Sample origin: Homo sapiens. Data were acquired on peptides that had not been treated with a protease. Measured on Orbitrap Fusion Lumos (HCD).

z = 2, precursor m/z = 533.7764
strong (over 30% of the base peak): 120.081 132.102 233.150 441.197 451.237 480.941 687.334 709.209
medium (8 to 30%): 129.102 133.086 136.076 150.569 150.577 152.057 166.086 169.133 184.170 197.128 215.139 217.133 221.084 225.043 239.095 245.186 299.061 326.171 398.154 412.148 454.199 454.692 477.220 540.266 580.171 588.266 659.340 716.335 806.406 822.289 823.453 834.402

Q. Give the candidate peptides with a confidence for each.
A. {"FPVEDVFTL": "high, 99%"}

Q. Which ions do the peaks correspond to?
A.
y1	132.10
Imm-F	120.08
b6	687.33
y2	233.15
internal-PVED	441.20
b5	588.27
a6	659.34
internal-PVE	326.17
internal-PVEDV	540.27
b7	834.40
a7	806.41
a2	217.13
y2-H2O	215.14